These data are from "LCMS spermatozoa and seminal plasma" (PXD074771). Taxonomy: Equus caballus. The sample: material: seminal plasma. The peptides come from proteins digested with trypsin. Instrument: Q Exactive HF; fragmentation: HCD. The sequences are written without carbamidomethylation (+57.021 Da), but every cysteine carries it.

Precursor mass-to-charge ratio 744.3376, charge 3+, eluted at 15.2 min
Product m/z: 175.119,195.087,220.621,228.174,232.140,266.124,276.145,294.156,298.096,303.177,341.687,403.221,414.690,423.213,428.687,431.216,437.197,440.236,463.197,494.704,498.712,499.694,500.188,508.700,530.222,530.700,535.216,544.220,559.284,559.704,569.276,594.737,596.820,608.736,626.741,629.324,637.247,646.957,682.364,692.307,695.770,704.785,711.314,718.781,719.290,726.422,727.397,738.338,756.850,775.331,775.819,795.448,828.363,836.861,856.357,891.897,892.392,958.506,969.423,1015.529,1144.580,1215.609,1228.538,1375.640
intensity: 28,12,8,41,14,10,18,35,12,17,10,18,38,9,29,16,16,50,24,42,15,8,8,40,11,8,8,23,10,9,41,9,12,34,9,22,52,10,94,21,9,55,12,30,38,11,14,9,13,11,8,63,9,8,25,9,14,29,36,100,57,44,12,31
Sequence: VGHHQCHCAEGYILEHQR
Reliability: 99%
Other candidates: none
PTMs: only the fixed ones | Calculated monoisotopic mass: 2229.9909 Da | Error: +0.0 ppm | Source protein: Low-density lipoprotein receptor-related protein 2 (LRP2, F6ZGI6) | Protein positions: 371-388 | Measured neutral mass: 2229.991 Da
Fragment assignments:
- y1, 175.119
- y2, 303.177
- y3, 440.236
- y3^2, 220.621
- y4, 569.276
- y5, 682.364
- y5^2, 341.687
- y6, 795.448
- y7, 958.506
- y8, 1015.529
- y9, 1144.580
- y10, 1215.609
- y11, 1375.640
- y12^2, 756.850
- y13^2, 836.861
- y15^2, 969.423
- y16^3, 692.307
- y17^3, 711.314
- b3, 294.156
- b4, 431.216
- b5, 559.284
- b6, 719.290
- b7, 856.357
- b7^2, 428.687
- b8^2, 508.700
- b9^2, 544.220
- b10^2, 608.736
- b11^2, 637.247
- b12^2, 718.781
- b13^2, 775.331
- y3-NH3, 423.213
- y13-NH3^2, 828.363
- y14-H2O^2, 891.897
- y14-NH3^2, 892.392
- b3-H2O, 276.145
- b8-H2O^2, 499.694
- b8-NH3^2, 500.188
- b9-H2O^2, 535.216
- a4, 403.221
- precursor-H2O^3, 738.338
- internal-GH, 195.087
- internal-HQ, 266.124
- internal-CH, 298.096